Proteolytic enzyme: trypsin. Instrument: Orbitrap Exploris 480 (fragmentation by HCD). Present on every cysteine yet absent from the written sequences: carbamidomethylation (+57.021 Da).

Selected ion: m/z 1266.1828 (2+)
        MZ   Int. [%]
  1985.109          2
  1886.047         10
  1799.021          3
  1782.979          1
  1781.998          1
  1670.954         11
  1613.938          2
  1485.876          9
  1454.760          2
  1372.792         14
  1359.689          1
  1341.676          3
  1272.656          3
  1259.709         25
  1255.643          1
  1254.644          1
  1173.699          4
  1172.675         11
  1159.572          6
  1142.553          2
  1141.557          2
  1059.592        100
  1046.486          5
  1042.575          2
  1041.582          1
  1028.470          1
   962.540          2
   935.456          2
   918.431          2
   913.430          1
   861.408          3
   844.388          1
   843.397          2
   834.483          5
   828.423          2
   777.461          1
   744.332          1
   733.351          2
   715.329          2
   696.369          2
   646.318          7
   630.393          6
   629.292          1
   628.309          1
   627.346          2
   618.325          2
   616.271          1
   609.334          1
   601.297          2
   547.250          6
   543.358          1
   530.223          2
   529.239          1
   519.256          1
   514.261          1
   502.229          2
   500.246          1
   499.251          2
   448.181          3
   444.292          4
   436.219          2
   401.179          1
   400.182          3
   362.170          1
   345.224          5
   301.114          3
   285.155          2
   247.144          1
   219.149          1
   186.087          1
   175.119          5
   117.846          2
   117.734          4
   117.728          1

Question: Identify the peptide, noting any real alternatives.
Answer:
1. VFDGQVSQGQLLSIPQGFSVVK(ac)R | high

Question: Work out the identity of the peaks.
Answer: y1 (175.12), internal GQ (186.09), a2 (219.15), b2 (247.14), internal GQV (285.16), internal DGQ (301.11), y2 (345.22), b3 (362.17), internal DGQV (400.18), b4-H2O (401.18), y3 (444.29), internal FDGQ (448.18), a5 (519.26), b5-H2O (529.24), b5-NH3 (530.22), y4 (543.36), b5 (547.25), a6 (618.33), b6-H2O (628.31), b6-NH3 (629.29), y5 (630.39), b6 (646.32), b7 (733.35), y6 (777.46), y7 (834.48), b8-H2O (843.40), b8-NH3 (844.39), b8 (861.41), b9 (918.43), y8 (962.54), b10-H2O (1028.47), y9-H2O (1041.58), y9-NH3 (1042.58), b10 (1046.49), y9 (1059.59), b11-H2O (1141.56), b11-NH3 (1142.55), b11 (1159.57), y10 (1172.68), b12-H2O (1254.64), b12-H2O isotope (1255.64), y11 (1259.71), b12 (1272.66), b13-H2O (1341.68), b13 (1359.69), y12 (1372.79), b14-H2O (1454.76), y13 (1485.88), y14 (1613.94), y15 (1670.95), y16-NH3 (1782.00), y16 (1799.02), y17 (1886.05), y18 (1985.11)

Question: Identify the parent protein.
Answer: Cruciferin BnC1 (BnC1, P33523, Brassica napus), residues 391 to 413; it is shared, with other genes numbering 12.

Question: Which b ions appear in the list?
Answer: b2, b3, b5, b6, b7, b8, b9, b10, b11, b12 and b13.